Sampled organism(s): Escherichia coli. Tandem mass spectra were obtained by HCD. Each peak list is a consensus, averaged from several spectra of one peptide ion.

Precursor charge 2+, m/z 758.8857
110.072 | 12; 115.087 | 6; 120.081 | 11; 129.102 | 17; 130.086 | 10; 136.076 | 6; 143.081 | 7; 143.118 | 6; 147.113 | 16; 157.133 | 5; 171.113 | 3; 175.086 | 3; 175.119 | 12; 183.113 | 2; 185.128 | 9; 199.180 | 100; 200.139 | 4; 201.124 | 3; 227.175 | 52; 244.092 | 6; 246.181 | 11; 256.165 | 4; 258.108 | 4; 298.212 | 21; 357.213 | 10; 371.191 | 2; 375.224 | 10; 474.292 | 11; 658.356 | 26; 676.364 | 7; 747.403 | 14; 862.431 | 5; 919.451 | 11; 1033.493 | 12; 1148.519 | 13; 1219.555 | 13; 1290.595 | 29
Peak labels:
- y1+, 147.113
- y2+, 246.181
- y3+, 375.224
- y4+, 474.292
- y5+, 676.364
- y6+, 747.403
- y7+, 862.431
- y8+, 919.451
- y9+, 1033.493
- y10+, 1148.519
- y11+, 1219.555
- y12+, 1290.595
- b2+, 227.175
- b3+, 298.212
- y1-H2O+, 129.102
- y1-NH3+, 130.086
- y3-H2O+, 357.213
- y5-H2O+, 658.356
- a2+, 199.180
- int AA-CO, 115.087
- int AA, 143.081
- int IA-CO, 157.133
- int IA, 185.128
- int GDA, 244.092
- int IAA, 256.165
- int AAD, 258.108
- int IAAD, 371.191
First choice: IIAADNGDAW(+15.99)VEVK
P(correct): 99%
Could also be: n/a
Molecular formula: C67H105N17O23
Calculated mass: 1515.7569 Da
Share of listed intensity explained: 87%
Source protein: Chaperone protein DnaK (dnaK, P0A6Y8)
Residues whose order the peaks leave open: none